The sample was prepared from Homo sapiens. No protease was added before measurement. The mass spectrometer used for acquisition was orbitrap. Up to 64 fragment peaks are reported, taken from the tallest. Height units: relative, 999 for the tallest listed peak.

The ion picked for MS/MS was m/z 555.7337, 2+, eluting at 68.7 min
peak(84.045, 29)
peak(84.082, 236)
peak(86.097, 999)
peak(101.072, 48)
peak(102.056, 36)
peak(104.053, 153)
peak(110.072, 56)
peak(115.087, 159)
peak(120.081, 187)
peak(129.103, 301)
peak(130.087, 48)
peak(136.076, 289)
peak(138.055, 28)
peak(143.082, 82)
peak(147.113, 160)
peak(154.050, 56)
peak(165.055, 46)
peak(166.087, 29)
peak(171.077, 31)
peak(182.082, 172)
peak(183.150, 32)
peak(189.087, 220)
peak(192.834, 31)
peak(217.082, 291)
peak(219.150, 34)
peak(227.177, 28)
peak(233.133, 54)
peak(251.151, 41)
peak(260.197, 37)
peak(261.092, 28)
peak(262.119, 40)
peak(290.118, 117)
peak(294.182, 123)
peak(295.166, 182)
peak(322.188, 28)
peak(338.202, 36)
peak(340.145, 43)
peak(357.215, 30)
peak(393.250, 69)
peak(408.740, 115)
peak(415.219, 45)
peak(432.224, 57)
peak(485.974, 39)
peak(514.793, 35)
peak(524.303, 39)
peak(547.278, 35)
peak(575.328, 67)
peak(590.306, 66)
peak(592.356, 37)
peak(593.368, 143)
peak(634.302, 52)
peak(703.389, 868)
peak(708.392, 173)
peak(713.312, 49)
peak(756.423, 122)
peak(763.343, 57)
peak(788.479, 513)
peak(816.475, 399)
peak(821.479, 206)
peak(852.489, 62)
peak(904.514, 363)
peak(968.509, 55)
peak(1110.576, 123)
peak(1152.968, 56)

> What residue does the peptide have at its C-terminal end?
Tyrosine, i.e. Y.

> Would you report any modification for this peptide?
None to report.

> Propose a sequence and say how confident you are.
1. SEMEMAHLY: firm

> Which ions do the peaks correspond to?
84.045  imm E-H2O
86.097  imm L/I
102.056  imm E
104.053  imm M
110.072  imm H
136.076  imm Y
182.082  y1
189.087  a2
217.082  b2
295.166  y2
322.188  internal AHL
340.145  internal MAH
432.224  y3
634.302  y5
763.343  y6